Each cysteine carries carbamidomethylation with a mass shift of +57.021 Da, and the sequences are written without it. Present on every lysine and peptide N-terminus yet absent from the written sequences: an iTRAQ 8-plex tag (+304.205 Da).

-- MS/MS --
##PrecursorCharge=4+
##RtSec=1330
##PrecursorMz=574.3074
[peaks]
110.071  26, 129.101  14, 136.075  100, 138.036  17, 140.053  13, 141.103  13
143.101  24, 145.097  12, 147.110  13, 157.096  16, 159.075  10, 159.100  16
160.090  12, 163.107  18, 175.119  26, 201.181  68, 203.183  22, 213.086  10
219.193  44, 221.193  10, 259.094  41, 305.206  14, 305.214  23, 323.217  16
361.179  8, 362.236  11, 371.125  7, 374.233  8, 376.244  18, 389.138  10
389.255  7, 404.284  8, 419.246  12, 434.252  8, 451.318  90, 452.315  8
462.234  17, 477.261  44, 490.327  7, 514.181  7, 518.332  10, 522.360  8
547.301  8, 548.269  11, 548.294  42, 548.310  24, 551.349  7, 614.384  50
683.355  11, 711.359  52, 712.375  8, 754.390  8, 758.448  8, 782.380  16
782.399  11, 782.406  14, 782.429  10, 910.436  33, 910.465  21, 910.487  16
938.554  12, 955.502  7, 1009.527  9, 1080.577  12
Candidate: GN[Deamidated]AYAQVAIGTDDVYK
Confidence: firm
Elemental formula: C88[13C]14H160N24[15N]2O33; Calculated mass: 2293.2052 Da; Mass error: -2.0 ppm; Backbone bonds with an ion: 10 of 15; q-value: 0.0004; Protein: Lactoylglutathione lyase (Ahy_A04g021207, A0A445DJL0)
Annotated peaks: 451.318 = y1 | 614.384 = y2 | 362.236 = b1 | 477.261 = b2 | 548.294 = b3 | 711.359 = b4 | 782.399 = b5 | 910.465 = b6 | 1009.527 = b7 | 1080.577 = b8 | 462.234 = int YAQV | 136.075 = imm Y | 305.214 = whole tag

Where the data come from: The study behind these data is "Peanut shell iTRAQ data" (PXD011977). Sample species: Arachis hypogaea. Recorded for this sample: run type: fraction series; material: shell; extract: high-pH reversed-phase peptide fraction; itraq channels: mixed treatment conditions. The peptides result from digestion with trypsin. Measurements were performed with TripleTOF 5600 as the instrument.